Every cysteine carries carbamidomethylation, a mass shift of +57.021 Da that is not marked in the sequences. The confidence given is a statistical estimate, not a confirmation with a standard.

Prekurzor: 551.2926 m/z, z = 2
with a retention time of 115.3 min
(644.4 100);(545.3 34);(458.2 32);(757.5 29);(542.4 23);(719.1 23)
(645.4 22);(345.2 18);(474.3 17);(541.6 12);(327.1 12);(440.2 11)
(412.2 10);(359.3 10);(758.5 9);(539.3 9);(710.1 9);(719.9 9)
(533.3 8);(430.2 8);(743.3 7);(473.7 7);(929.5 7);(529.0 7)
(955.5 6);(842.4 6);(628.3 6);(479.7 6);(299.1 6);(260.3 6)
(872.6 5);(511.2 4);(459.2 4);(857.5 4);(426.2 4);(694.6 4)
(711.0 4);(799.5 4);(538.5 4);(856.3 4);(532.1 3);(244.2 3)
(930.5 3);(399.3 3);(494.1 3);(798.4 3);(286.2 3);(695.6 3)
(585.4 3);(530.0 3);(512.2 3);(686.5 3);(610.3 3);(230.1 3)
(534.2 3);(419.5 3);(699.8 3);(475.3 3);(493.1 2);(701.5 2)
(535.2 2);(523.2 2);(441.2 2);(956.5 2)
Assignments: y_2 260.3, y_3 359.3, y_4 474.3, y_5 545.3, y_6 644.4, y_7 757.5, y_8 872.6, y_9 929.5, b_3 230.1, b_4 345.2, b_5 458.2, b_7 628.3, b_8 743.3, b_9 842.4, b_10 955.5, b_4-H2O 327.1, b_5-H2O 440.2, b_6-H2O 539.3, b_7-H2O 610.3, a_5 430.2, parent-H2O++ 542.4, b_5 M+1 459.2, y_4 M+1 475.3, y_6 M+1 645.4, y_7 M+1 758.5, y_9 M+1 930.5, b_10 M+1 956.5
Possible identities:
1. N[+0.9840]GGDIVADVLK [98%]
Molecular formula: C47H80N12O18; Calculated mass: 1100.5714 Da; Share of listed intensity explained: 68%; Cleavages seen: 9 of 10; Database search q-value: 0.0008

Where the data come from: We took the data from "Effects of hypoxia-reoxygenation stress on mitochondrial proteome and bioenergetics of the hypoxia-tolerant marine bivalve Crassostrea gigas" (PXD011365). The sample was prepared from Magallana gigas. Experimental condition: material: gill mitochondria; extract: phosphoprotein-enriched mitochondrial proteins. Protease used: trypsin. Precursor fragmentation: CID. Expect fragment mass errors of up to 0.5 m/z.